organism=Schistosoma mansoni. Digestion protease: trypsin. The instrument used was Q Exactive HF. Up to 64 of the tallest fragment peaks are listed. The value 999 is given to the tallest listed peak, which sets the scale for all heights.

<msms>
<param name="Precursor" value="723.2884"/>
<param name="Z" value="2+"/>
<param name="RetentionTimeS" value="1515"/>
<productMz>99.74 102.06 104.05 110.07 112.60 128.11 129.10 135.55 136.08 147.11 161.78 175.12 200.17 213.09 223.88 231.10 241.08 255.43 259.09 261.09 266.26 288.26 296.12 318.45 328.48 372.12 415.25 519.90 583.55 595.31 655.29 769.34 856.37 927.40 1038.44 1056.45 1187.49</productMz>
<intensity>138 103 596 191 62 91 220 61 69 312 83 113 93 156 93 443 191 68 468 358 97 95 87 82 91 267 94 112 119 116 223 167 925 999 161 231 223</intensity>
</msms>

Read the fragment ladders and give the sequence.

The 2+ precursor ion, m/z 723.2884, has neutral mass 1444.562 Da.

y series, read from the C-terminus, beginning at water plus a proton (19.018):
y1 147.11: +128.09 = K
y 655.29: +508.18 = a gap, left open
y 769.34: +114.05 = N
y 856.37: +87.03 = S
y 927.40: +71.03 = A
y 1056.45: +129.05 = E
y 1187.49: +131.04 = M
From the end of the y ladder to the whole peptide (MH+): 258.08 = tentatively E + E

The steps fix <gap 258.08>MEASN<gap 508.18>K, where a mass stands for residues that they leave open.

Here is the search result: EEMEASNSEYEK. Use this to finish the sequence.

258.08 Da is EE, whose residues add up to 258.085.
508.18 Da is SEYE, whose residues add up to 508.181.
Peptide mass: 1444.566 Da (calculated).

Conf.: 99%
Labelled peaks:
  927.40 y8
  856.37 y7
  104.05 imm(M)
  259.09 b2
  231.10 a2
  261.09 internal EM
  147.11 y1
  372.12 b3-H2O
  1056.45 y9
  655.29 y5
  1187.49 y10
  129.10 y1-H2O
  241.08 b2-H2O
  769.34 y6
  1038.44 y9-H2O
  102.06 a1
  136.08 imm(Y)